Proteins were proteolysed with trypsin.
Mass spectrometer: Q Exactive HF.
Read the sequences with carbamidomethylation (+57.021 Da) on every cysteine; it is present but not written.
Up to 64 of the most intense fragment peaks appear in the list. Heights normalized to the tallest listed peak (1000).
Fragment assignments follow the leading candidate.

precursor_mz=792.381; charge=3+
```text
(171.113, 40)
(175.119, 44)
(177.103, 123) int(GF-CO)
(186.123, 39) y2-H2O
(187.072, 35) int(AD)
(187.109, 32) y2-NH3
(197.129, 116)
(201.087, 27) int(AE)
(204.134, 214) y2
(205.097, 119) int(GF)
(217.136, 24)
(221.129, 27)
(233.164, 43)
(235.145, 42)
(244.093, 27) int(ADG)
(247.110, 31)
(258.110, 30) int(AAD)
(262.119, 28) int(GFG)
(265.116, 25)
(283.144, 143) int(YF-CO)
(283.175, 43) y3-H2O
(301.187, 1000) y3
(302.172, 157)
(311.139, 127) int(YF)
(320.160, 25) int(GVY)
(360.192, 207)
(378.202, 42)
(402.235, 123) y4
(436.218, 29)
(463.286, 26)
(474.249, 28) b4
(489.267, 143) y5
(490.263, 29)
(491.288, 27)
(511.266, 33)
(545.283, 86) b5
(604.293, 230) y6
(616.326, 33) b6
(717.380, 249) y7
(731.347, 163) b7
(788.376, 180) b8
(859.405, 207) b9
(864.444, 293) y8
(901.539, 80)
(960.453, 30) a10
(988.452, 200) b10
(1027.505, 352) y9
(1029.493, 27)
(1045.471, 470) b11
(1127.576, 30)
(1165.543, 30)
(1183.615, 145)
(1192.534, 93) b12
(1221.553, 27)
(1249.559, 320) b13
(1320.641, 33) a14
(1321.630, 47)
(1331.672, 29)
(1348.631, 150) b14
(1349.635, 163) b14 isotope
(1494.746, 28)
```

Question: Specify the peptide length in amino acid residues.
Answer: It has 23 residues.

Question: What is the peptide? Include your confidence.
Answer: RGPYAADGAEGFGVYFIDSTPGK (confidence 0.99)

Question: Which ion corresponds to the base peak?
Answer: That's y3 at m/z 301.187, in other words the last 3 residues (PGK), charge 1+.

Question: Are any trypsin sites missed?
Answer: It contains 1, located after R1.

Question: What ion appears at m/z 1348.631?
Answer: What appears at m/z 1348.631 is b14, namely the first 14 residues (RGPYAADGAEGFGV), charge 1+.